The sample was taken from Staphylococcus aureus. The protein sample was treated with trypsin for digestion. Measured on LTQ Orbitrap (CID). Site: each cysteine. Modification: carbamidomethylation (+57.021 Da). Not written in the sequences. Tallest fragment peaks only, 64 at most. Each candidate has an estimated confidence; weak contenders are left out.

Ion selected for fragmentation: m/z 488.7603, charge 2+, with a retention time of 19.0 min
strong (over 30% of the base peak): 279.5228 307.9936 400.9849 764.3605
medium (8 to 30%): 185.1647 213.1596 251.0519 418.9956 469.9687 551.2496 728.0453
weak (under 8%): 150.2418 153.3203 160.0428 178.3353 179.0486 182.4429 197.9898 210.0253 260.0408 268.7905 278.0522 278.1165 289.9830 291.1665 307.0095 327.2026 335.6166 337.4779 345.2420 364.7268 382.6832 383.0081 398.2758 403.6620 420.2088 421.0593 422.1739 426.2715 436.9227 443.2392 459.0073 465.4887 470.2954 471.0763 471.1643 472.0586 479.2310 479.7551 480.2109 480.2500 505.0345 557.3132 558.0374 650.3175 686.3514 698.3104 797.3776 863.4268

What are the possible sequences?
IVNVMESGK
Estimated probability: 99%
Other possibilities: none in contention

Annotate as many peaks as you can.
185.1647 [a2]; 213.1596 [b2]; 291.1665 [y3]; 327.2026 [b3]; 382.6832 [y7^2]; 398.2758 [a4]; 420.2088 [y4]; 426.2715 [b4]; 479.7551 [precursor-H2O^2]; 480.2500 [precursor-NH3^2]; 551.2496 [y5]; 557.3132 [b5]; 650.3175 [y6]; 686.3514 [b6]; 764.3605 [y7]; 863.4268 [y8]